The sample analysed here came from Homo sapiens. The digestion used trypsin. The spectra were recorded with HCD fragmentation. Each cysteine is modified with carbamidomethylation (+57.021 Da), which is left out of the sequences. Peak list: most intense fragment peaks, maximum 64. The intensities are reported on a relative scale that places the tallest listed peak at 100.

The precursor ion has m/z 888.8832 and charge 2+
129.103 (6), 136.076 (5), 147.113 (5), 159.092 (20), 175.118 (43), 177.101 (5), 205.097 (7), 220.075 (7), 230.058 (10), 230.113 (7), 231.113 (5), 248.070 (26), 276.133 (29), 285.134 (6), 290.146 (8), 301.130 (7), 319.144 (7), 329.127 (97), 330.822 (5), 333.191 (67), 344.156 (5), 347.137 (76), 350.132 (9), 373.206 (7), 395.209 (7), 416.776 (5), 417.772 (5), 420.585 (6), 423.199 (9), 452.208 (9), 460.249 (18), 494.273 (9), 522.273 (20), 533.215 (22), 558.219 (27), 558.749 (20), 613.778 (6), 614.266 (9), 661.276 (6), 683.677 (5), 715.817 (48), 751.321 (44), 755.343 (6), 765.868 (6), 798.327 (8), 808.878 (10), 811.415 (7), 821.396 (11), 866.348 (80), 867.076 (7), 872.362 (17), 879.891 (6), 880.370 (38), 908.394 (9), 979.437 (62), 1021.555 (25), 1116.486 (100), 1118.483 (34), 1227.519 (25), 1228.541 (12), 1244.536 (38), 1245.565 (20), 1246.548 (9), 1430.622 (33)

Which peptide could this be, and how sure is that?
1. CSVWQHIDCMGIDR - 99%

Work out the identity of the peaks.
159.092 = imm(W), 175.118 = y1, 220.075 = a2, 230.058 = b2-18, 248.070 = b2, 290.146 = y2, 319.144 = a3, 329.127 = b3-18, 347.137 = b3, 460.249 = y4, 533.215 = b4, 558.749 = y9^2+, 613.778 = y10-18^2+, 614.266 = y10-17^2+, 661.276 = b5, 715.817 = y11^2+, 751.321 = y6, 798.327 = b6, 808.878 = y13^2+, 866.348 = y7, 879.891 = precursor-18^2+, 880.370 = precursor-17^2+, 979.437 = y8, 1116.486 = y9, 1227.519 = y10-17, 1244.536 = y10, 1430.622 = y11

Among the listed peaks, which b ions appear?
b2, b3, b4, b5 and b6.

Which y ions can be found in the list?
y1, y2, y4, y6, y7, y8, y9, y10, y11 and y13.

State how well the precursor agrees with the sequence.
We calculate m/z 888.8844, so the error is -1.3 ppm.